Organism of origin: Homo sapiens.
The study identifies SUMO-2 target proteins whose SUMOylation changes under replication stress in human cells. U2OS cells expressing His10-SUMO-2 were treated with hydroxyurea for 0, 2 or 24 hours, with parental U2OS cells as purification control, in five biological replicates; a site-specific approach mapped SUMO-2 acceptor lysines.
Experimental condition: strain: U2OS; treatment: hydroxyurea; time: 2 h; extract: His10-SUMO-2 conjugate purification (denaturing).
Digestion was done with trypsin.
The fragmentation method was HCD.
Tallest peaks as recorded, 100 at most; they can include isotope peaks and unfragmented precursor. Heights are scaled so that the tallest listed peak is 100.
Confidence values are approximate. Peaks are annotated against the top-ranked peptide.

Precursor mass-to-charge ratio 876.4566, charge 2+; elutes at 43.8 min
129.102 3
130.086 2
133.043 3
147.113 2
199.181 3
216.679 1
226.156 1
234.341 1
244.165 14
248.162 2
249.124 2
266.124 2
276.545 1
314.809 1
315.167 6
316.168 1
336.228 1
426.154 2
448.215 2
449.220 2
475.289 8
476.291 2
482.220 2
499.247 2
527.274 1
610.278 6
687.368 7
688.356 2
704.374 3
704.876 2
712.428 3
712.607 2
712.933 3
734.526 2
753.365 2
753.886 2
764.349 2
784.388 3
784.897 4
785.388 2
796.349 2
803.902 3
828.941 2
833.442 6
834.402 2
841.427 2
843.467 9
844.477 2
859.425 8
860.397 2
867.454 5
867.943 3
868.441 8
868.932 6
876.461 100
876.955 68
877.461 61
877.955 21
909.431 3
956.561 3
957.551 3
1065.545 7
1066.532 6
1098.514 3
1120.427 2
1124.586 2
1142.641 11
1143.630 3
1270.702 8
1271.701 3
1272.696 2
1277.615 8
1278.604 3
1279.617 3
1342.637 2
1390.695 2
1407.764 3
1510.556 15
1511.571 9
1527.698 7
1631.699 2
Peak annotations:
129.102  y1-H2O
130.086  y1-NH3
133.043  immonium C(cam)
147.113  y1
248.162  y2
426.154  int(C[Carbamidomethyl]HQ)
475.289  y4
476.291  y4 iso1
482.220  b4
610.278  b5
687.368  y6
704.374  y11^2+
704.876  y11^2+ iso1
784.388  y12^2+
784.897  y12^2+ iso1
796.349  b6
843.467  y7
844.477  y7 iso1
867.454  precursor-H2O^2+
867.943  precursor-NH3^2+
876.461  precursor^2+
876.955  precursor^2+ iso1
877.461  precursor^2+ iso2
877.955  precursor^2+ iso3
909.431  b7
956.561  y8
1065.545  b8
1142.641  y9
1270.702  y10
1271.701  y10 iso1
1272.696  y10 iso2
1277.615  b10
1390.695  b11
1407.764  y11
Proposed peptide: ALC[Carbamidomethyl]HQWLRPDLNTK
Confidence: very high
Modifications: carbamidomethylation on C3
Formula: C77H122N24O21S
Precursor mass error: +2.8 ppm
Explained intensity: 70%
Observed mass: 1750.899 Da
Order taken from the database: A1-L2, P9-D10